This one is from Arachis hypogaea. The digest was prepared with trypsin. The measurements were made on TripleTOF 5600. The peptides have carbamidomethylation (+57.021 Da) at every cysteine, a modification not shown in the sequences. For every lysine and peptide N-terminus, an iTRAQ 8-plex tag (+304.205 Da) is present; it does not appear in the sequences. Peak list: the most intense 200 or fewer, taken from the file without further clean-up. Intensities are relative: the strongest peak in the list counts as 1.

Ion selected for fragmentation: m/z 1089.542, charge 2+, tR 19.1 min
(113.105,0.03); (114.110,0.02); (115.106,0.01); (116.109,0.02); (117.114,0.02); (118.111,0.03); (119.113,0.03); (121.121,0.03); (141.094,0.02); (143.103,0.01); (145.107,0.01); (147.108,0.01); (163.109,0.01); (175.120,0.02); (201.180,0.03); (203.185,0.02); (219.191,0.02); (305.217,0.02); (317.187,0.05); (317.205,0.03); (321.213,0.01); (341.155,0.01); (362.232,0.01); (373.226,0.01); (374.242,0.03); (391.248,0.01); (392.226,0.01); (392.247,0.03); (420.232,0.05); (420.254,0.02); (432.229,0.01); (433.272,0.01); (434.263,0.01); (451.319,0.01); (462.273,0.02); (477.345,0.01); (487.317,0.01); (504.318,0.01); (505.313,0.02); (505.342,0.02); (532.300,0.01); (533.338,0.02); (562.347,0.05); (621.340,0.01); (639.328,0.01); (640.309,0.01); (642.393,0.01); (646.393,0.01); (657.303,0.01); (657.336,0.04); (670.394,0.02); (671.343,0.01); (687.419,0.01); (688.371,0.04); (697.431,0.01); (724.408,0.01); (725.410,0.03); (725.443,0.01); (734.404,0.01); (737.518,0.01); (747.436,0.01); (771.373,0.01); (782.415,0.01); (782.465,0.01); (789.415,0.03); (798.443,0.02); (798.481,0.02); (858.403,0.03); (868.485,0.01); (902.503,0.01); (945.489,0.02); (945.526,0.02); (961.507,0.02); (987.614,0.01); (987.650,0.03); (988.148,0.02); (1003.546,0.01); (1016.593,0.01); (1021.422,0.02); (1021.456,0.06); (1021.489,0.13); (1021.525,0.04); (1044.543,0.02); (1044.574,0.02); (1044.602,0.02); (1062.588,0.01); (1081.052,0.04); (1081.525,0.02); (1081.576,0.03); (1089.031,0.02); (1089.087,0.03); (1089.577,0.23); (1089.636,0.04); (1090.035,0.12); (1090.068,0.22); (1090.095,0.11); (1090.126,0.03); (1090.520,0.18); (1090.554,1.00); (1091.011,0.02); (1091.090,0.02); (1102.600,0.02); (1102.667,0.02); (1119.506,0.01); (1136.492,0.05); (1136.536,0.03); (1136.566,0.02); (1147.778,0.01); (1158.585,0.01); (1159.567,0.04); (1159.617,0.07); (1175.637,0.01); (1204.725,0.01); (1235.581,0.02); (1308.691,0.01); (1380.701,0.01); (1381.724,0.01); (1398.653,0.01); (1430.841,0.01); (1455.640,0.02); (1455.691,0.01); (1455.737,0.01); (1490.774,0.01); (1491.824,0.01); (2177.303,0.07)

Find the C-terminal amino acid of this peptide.
Arginine (R).

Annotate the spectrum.
175.120 = y1 | 462.273 = y4 | 688.371 = y6 | 789.415 = y7 | 902.503 = y8 | 1003.546 = y9 | 1102.600 = y10 | 1380.701 = y12 | 420.232 = b1 | 670.394 = b3 | 798.443 = b4 | 961.507 = b5 | 1490.774 = b10 | 671.343 = y6-NH3 | 1158.585 = b7-NH3 | 392.247 = a1 | 642.393 = a3 | 1081.052 = prec-NH3^2 | 1089.577 = prec^2 | 113.105 = reporter ion | 114.110 = reporter ion | 115.106 = reporter ion | 116.109 = reporter ion | 117.114 = reporter ion | 118.111 = reporter ion | 119.113 = reporter ion | 121.121 = reporter ion

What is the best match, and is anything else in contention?
- DLHQYDVTITPEVTSR (0.99)

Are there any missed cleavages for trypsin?
There are none.

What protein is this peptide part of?
Protein argonaute (Ahy_A05g022602, A0A445D151), residues 217 to 232; number of other genes with the same peptide: 1.